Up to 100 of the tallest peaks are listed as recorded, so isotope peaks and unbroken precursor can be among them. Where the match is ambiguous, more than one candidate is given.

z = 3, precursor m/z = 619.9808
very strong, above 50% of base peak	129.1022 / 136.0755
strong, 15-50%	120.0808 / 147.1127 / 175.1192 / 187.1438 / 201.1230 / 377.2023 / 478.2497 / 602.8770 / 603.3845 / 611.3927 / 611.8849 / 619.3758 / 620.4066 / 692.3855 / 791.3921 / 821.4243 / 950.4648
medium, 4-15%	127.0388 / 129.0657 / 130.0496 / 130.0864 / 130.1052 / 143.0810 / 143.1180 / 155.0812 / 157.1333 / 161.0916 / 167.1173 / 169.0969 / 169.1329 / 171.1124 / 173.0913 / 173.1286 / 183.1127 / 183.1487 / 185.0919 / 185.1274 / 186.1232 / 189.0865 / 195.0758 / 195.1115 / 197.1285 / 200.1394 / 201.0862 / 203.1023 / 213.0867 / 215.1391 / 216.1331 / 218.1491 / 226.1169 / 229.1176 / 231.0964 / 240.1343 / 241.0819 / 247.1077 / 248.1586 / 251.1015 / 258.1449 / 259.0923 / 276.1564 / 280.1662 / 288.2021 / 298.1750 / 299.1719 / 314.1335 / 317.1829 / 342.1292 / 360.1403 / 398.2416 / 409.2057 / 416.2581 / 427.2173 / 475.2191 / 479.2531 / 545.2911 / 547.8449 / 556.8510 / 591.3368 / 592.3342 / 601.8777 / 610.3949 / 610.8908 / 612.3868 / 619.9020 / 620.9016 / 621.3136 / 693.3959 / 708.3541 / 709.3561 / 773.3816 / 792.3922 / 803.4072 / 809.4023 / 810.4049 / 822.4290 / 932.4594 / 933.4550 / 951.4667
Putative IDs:
1. TSKVEYTVEETITTEK [near certain]
Chemical formula: C80H132N18O32 | Calculated mass: 1856.9255 Da | Precursor error: -2.7 ppm | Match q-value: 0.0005 | Precursor neutral mass: 1856.921 Da | Order not shown by the fragments: T1-S2, V4-E5
What each peak is:
129.1022 y1-H2O
130.0864 y1-NH3
130.1052 y1-H2O iso1
136.0755 Imm-Y
147.1127 y1
161.0916 a2
189.0865 b2
258.1449 y2-H2O
276.1564 y2
299.1719 b3-H2O
317.1829 b3
342.1292 internal-EET-H2O
360.1403 internal-EET
377.2023 y3
398.2416 b4-H2O
478.2497 y4
479.2531 y4 iso1
545.2911 b5
591.3368 y5
692.3855 y6
708.3541 b6
709.3561 b6 iso1
791.3921 b7-H2O
792.3922 b7-H2O iso1
803.4072 y7-H2O
809.4023 b7
810.4049 b7 iso1
821.4243 y7
822.4290 y7 iso1
932.4594 y8-H2O
933.4550 y8-H2O iso1
950.4648 y8
951.4667 y8 iso1

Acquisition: The sample was digested using trypsin. Tandem mass spectra were obtained on Q Exactive by means of HCD fragmentation.